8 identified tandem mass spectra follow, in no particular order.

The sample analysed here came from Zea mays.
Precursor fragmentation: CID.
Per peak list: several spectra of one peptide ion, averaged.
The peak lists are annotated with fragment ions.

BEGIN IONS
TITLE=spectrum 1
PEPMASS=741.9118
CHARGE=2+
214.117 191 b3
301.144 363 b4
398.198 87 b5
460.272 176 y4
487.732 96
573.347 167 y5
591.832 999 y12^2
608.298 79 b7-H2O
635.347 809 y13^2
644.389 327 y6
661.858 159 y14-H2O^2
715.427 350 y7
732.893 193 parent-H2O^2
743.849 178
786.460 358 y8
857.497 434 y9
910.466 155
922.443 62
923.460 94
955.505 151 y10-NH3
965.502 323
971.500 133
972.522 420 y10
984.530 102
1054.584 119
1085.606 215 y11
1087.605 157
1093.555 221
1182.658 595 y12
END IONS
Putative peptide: AAASPLDAAAAIAELK, 99%
Modifications: none
Residues whose order the peaks leave open: A13-K16

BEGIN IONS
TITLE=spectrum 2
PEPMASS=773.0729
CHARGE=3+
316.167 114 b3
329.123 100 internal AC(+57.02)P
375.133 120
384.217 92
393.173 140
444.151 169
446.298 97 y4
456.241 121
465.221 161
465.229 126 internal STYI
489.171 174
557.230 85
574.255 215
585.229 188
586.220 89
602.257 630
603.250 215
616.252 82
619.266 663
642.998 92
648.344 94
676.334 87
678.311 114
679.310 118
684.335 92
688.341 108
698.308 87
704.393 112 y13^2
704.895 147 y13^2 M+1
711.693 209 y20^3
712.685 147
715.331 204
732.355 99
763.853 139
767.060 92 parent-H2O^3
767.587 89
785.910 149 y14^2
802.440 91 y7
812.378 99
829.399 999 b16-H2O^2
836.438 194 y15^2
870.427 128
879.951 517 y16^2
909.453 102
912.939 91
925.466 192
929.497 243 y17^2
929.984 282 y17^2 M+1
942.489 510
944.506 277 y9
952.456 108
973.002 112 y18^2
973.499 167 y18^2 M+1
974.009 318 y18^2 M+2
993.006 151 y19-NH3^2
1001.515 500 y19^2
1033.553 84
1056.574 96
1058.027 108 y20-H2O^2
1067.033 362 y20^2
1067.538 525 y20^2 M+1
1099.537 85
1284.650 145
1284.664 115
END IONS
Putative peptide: ALMGSVSTYIVNHAAC(+57.02)PVTVVK, 99%
Modifications: carbamidomethylation on C16
Residues whose order the peaks leave open: A1-L2, I10-H13, C16-V18, T19-K22

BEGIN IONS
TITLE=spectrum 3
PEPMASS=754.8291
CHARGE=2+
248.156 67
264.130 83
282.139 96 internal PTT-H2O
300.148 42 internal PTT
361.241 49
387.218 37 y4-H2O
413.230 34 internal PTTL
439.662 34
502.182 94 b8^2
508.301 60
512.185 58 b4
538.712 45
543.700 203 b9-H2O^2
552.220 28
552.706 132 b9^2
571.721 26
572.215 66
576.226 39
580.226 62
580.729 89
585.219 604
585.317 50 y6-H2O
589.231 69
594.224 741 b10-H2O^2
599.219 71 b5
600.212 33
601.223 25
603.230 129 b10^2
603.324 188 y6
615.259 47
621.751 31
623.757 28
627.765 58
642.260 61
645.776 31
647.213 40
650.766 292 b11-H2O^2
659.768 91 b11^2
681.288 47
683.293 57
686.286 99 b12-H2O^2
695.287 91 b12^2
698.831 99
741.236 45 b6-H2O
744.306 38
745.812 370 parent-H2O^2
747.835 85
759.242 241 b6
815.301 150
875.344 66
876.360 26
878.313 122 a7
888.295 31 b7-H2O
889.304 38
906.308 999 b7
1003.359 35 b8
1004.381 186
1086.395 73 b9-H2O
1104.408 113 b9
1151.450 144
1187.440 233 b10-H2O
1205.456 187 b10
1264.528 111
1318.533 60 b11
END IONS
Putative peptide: C(+57.02)VHDSC(+57.02)FPTTLAT, 99%
Modifications: carbamidomethylation on C1 and carbamidomethylation on C6
Residues whose order the peaks leave open: C1-D4

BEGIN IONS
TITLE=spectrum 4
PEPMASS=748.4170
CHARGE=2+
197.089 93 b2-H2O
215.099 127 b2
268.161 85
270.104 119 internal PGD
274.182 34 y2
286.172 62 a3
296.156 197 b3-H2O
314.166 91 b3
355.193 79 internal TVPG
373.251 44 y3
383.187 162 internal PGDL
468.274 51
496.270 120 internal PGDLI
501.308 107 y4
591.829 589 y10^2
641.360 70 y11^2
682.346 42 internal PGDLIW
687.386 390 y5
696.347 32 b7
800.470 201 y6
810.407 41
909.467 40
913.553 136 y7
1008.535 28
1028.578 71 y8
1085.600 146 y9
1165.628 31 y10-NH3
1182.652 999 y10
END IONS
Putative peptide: (+42.01)-ATVPGDLIWQVVR, 99%
Modifications: acetylation on the N-terminus
Residues whose order the peaks leave open: A1-T2, V12-R13

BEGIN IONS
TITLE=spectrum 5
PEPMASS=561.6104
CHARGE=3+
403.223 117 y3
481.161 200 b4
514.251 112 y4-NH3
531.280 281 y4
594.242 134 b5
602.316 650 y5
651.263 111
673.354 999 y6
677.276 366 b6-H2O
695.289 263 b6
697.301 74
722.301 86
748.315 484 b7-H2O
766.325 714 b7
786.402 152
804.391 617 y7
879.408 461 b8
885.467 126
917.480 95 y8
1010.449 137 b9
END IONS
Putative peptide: (+42.01)-ADHDLTALMAAQLDR, 99%
Modifications: acetylation on the N-terminus
Residues whose order the peaks leave open: A1-D4, L13-R15

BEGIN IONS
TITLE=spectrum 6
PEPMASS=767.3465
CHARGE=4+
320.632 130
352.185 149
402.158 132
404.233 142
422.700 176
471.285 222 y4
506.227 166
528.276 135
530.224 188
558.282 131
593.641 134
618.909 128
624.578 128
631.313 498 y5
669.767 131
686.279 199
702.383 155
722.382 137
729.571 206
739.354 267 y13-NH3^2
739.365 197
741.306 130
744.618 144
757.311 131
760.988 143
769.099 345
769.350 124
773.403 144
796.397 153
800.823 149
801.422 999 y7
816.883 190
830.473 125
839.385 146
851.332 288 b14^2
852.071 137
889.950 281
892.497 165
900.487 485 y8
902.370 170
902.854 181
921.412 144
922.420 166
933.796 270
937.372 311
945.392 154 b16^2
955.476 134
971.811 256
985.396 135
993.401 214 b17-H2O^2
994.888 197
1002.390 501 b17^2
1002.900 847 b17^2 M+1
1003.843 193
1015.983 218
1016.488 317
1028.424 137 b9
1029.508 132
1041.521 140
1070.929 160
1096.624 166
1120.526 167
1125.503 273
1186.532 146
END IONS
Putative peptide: AMSDLMEHIHYEDETSNYVGLC(+57.02)PINK, 90%
Modifications: carbamidomethylation on C22
Residues whose order the peaks leave open: A1-I9, H10-E14, T15-S16, G20-L21, P23-K26

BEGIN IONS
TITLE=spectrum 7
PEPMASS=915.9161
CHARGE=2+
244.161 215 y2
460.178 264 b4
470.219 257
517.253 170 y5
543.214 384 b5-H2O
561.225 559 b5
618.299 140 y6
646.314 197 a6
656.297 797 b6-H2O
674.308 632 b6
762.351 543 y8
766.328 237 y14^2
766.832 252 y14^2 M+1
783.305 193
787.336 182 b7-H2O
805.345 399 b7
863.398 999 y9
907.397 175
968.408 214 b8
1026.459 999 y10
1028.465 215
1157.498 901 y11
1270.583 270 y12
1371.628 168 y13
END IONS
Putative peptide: ADIC(+57.02)TIMYTSGTTGDPK, 99%
Modifications: carbamidomethylation on C4
Residues whose order the peaks leave open: A1-I3, S10-G11, T13-D15, P16-K17

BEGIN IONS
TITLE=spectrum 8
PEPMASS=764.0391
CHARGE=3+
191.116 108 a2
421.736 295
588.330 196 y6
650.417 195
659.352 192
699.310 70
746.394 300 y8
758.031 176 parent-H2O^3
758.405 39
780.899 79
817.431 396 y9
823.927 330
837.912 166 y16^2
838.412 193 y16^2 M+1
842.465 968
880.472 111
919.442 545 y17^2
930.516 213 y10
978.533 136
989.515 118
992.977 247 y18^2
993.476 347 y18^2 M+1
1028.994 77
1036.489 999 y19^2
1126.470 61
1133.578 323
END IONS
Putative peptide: AFSFYDELHSYLASAGIDGVK, 90%
Modifications: none
Residues whose order the peaks leave open: A1-F2, D6-Y11, S14-A15, G16-K21